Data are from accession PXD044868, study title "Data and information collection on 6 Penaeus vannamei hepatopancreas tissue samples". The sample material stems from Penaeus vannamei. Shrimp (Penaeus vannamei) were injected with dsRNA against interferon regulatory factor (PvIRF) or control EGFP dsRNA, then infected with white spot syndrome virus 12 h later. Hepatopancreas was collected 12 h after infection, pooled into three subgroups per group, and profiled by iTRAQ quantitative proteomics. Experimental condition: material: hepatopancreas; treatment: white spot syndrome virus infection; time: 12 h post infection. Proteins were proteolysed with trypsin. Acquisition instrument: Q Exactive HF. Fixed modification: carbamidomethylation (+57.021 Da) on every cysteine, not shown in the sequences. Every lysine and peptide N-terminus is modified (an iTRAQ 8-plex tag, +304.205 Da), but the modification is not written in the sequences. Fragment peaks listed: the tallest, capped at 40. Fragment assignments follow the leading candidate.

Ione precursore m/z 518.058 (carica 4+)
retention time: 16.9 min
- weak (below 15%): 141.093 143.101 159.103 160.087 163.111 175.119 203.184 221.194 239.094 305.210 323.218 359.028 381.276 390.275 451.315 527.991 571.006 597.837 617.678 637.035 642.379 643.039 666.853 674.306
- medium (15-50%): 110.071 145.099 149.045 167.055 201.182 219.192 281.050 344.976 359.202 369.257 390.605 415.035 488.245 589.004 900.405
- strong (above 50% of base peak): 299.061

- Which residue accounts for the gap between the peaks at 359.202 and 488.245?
  They sit 129.043 apart, and that matches glutamate (E) (residue mass 129.043).

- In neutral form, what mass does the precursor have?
  The value is 2068.203 Da, the product of (m/z − 1.00728) and 4.

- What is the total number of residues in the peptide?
  Residue count: 10.

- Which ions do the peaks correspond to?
  175.119,y1 +R
359.202,y3 +PS
488.245,y4 +E
674.306,y6 +AD
900.405,y8 +PE
666.853,y9 2+ +K
369.257,b1 2+ +K
390.605,b2 3+ +K
527.991,b6 3+
571.006,b7 3+ +E
305.210,whole tag

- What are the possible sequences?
  #1 KKPEADEPSR: secure, 99%

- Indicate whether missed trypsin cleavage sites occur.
  Count: 1. Location: after K1.

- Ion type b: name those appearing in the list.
  b1, b2, b6 and b7.

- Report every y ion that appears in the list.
  y1, y3, y4, y6, y8 and y9.